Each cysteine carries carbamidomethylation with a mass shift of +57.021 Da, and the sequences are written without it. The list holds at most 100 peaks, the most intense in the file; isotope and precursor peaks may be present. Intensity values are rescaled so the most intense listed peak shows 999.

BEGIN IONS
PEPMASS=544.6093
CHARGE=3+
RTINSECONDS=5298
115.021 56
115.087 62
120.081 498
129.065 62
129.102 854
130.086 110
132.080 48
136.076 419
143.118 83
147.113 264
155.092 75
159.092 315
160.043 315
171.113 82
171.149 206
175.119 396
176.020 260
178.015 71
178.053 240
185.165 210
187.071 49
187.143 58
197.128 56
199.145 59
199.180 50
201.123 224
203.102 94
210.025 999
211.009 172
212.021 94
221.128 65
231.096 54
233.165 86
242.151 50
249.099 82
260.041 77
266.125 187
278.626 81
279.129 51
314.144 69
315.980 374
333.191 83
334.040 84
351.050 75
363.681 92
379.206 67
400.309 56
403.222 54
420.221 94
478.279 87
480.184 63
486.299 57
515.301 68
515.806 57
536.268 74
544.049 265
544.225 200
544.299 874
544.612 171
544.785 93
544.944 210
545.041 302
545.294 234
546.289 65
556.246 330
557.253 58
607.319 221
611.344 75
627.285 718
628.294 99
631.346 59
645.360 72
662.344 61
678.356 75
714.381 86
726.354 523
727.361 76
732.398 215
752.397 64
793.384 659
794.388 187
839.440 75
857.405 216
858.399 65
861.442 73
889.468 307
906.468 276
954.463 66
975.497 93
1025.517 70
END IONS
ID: HQLVEADIVAHEDR
ID confidence: 0.99
Elemental formula: C69H110N22O24
Precursor error: -0.2 ppm
Bond coverage: 10 of 13
Protein match: Spectrin alpha chain (alpha-Spec, P13395)
Organism: Drosophila melanogaster
Stretches of unproven order: H1-Q2, H11-D13
Marked peaks:
175.119	y_1
249.099	b_2-17
266.125	b_2
278.626	y_4^2
279.129	y_4^2 iso1
314.144	y_5^2
363.681	y_6^2
379.206	b_3
420.221	y_7^2
478.279	b_4
544.612	p^3
544.944	p^3 iso1
556.246	y_4
557.253	y_4 iso1
607.319	b_5
627.285	y_5
628.294	y_5 iso1
678.356	b_6
726.354	y_6
727.361	y_6 iso1
793.384	b_7
794.388	b_7 iso1
839.440	y_7
906.468	b_8
954.463	y_8
1025.517	y_9

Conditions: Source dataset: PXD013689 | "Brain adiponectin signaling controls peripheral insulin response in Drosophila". The sample derives from Drosophila melanogaster. Sample details: material: whole larvae lysate; extract: anti-Myc immunoprecipitation. Proteins were subjected to digestion with trypsin. Tandem mass spectra were obtained on Q Exactive.